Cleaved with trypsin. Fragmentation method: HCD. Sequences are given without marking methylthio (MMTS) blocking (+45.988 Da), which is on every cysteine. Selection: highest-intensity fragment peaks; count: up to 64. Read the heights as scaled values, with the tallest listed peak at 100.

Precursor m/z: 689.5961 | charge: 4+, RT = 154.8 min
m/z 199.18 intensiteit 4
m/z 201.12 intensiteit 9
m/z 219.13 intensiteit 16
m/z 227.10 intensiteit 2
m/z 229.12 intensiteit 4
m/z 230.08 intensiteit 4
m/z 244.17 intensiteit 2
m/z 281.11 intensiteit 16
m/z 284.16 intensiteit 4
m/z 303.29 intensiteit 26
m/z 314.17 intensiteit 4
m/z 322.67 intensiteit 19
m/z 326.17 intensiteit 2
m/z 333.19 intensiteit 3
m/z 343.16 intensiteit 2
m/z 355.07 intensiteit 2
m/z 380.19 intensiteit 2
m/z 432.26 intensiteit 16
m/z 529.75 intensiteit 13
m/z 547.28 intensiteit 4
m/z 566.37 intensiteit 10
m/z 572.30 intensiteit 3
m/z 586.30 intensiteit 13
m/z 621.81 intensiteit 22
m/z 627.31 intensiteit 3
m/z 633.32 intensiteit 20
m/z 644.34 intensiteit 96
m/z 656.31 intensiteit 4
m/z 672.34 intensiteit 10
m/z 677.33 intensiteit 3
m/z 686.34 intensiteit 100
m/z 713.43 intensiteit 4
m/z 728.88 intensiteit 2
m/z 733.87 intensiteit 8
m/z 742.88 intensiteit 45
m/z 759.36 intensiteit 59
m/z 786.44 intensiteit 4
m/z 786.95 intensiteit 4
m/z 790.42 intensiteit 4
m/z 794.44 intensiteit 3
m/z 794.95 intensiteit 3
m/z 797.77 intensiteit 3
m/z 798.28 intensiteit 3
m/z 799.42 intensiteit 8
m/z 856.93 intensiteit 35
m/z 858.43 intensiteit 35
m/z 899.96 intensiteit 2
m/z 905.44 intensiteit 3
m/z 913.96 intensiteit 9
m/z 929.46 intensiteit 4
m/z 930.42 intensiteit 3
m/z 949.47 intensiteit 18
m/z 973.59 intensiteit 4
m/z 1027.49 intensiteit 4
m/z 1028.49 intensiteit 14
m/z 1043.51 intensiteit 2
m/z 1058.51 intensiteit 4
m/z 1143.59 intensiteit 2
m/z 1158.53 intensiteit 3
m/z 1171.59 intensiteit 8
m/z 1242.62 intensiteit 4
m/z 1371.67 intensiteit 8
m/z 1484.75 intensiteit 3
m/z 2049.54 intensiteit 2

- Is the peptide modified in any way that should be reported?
  No.

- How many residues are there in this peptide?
  Length: 26 residues.

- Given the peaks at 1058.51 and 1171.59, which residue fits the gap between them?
  Between the peaks lies a gap of 113.08, matching leucine or isoleucine (L/I), for which the residue mass is 113.08.

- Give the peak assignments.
  333.19 (y3+) | 432.26 (y4+) | 547.28 (y5+) | 644.34 (y6+) | 322.67 (y6++) | 759.36 (y7+) | 380.19 (y7++) | 858.43 (y8+) | 929.46 (y9+) | 1043.51 (y10+) | 1158.53 (y11+) | 656.31 (b6+) | 1058.51 (b10+) | 529.75 (b10++) | 1171.59 (b11+) | 586.30 (b11++) | 1242.62 (b12+) | 621.81 (b12++) | 1371.67 (b13+) | 686.34 (b13++) | 1484.75 (b14+) | 742.88 (b14++) | 799.42 (b15++) | 856.93 (b16++) | 913.96 (b17++) | 949.47 (b18++) | 633.32 (b18+++) | 627.31 (y6-NH3+) | 677.33 (b13-H2O++) | 733.87 (b14-H2O++) | 790.42 (b15-H2O++) | 905.44 (b17-NH3++) | 1143.59 (a11+) | 201.12 (int LD-CO) | 229.12 (int LD) | 230.08 (int DN) | 314.17 (int IAE) | 343.16 (int LDN)

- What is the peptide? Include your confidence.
  SSSHTRPFSAIAELLDNAVDPDVSAR 99%

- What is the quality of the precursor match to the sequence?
  The computed m/z is 689.5966; the error is therefore -0.7 ppm.

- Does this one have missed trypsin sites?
  Zero missed sites.